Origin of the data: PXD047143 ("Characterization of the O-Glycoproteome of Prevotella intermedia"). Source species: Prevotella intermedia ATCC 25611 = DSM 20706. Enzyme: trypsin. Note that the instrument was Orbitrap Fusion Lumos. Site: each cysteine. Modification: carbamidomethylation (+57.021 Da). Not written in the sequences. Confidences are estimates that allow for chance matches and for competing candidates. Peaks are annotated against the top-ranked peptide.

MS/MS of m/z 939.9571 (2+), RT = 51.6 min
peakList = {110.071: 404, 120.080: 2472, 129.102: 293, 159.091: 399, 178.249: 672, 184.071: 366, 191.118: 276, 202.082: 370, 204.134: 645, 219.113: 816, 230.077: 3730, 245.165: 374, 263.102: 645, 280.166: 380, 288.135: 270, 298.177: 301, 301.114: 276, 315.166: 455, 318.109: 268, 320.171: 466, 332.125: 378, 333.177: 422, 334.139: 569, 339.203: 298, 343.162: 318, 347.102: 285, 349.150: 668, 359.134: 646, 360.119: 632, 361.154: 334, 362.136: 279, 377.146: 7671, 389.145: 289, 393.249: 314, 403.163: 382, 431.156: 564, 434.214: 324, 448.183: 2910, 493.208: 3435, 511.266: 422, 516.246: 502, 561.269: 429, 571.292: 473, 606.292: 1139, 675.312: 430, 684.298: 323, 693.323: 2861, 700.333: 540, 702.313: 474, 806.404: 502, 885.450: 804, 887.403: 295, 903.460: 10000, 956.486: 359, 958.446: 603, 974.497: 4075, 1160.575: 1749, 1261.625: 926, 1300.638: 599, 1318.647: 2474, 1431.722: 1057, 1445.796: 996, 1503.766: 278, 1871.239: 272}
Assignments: 204.13 -> y2+ +GK, 333.18 -> y3+ +E, 493.21 -> y4+ +C, 606.29 -> y5+ +L, 693.32 -> y6+ +S, 806.40 -> y7+ +L, 903.46 -> y8+ +P, 974.50 -> y9+ +A, 1160.58 -> y10+ +W, 1261.63 -> y11+ +T, 1318.65 -> y12+ +G, 1431.72 -> y13+ +L, 230.08 -> b2+ +ND, 377.15 -> b3+ +F, 448.18 -> b4+ +A, 561.27 -> b5+ +L, 129.10 -> y1-H2O+, 315.17 -> y3-H2O+, 675.31 -> y6-H2O+, 885.45 -> y8-H2O+, 956.49 -> y9-H2O+, 1300.64 -> y12-H2O+, 359.13 -> b3-H2O+, 360.12 -> b3-NH3+, 431.16 -> b4-NH3+, 702.31 -> b7-NH3+, 887.40 -> b8-H2O+, 958.45 -> b9-H2O+, 202.08 -> a2+, 349.15 -> a3+, 191.12 -> internal FA-CO, 219.11 -> internal FA, 263.10 -> internal DF, 280.17 -> internal PLS-H2O, 288.14 -> internal TW, 298.18 -> internal PLS, 334.14 -> internal DFA, 347.10 -> internal CEG, 361.15 -> internal SLC, 403.16 -> internal LCE, 571.29 -> internal PLSLC, 700.33 -> internal PLSLCE, 120.08 -> immonium F, 159.09 -> immonium W
Best hit: NDFALGTWAPLSLCEGK
Certainty: 99%
PTMs: only the fixed ones; Chemical formula: C84H127N21O26S; Calculated monoisotopic mass: 1877.8982 Da; Measured neutral mass: 1877.900 Da; Residues the ladder does not order: N1-D2, G16-K17